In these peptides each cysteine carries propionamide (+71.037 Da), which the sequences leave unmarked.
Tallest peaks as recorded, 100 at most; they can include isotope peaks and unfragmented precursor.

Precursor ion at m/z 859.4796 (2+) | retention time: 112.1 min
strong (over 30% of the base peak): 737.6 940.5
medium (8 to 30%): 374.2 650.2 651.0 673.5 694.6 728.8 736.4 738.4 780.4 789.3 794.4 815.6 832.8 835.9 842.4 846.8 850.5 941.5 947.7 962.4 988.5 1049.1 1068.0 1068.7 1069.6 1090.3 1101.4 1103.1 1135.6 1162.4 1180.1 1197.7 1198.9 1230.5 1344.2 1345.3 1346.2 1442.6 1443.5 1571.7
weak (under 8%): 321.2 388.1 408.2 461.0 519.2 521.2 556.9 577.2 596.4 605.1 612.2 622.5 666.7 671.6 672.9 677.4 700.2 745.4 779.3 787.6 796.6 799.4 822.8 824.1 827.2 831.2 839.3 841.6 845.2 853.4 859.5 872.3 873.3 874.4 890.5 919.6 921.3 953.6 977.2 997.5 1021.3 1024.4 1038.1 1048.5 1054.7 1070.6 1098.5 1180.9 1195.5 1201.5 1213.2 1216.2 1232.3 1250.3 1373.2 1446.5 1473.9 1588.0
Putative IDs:
  MIEFEKPIIEIVEK	99%
Mods: none | Elemental formula: C80H132N16O23S | Theoretical neutral mass: 1716.9372 Da | Bonds covered: 10 of 13 | Taxon: Eubacterium maltosivorans | Measured neutral mass: 1716.945 Da
Identified fragments: 374.2 -> b3 | 521.2 -> b4 | 650.2 -> b5 | 737.6 -> y12^2 | 850.5 -> precursor-H2O^2 | 940.5 -> y8 | 941.5 -> y8 M+1 | 988.5 -> b8 | 1068.7 -> y9 | 1069.6 -> y9 M+1 | 1101.4 -> b9 | 1197.7 -> y10 | 1230.5 -> b10 | 1442.6 -> b12 | 1571.7 -> b13

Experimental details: Species sampled: Eubacterium maltosivorans. The protease used was trypsin. Which instrument and fragmentation? LTQ Orbitrap and CID. Expect fragment mass errors of up to 0.5 m/z.